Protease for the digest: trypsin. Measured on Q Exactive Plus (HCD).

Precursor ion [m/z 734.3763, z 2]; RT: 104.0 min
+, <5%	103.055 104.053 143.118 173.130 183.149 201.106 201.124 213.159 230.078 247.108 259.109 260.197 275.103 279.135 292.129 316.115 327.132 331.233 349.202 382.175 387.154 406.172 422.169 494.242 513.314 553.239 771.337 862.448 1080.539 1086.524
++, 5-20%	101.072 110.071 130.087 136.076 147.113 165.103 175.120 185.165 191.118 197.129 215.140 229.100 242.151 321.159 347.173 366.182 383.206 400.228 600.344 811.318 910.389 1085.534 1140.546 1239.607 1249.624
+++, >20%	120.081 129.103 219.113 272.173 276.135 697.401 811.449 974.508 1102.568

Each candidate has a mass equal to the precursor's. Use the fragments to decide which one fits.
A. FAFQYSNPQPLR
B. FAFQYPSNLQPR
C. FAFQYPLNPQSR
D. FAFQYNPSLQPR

Option D: FAFQYNPSLQPR.

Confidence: firm
Ions assigned: imm F at 120.081; y6 at 697.401; y8 at 974.508; y7 at 811.449; int FQ at 276.135; b2 at 219.113; y2 at 272.173; y9 at 1102.568; a2 at 191.118; y3 at 400.228; y1 at 175.120; imm Q at 101.072; imm Y at 136.076; y3-NH3 at 383.206; b3 at 366.182; y10 at 1249.624; y9-NH3 at 1085.534; int LQ at 242.151; y5 at 600.344; int AFQ at 347.173; int SL at 201.124; b4 at 494.242; y4 at 513.314; b2-H2O at 201.106; int QYN at 406.172; y6++ at 349.202; int FQYN at 553.239; int SL-CO at 173.130; int QY at 292.129; b6 at 771.337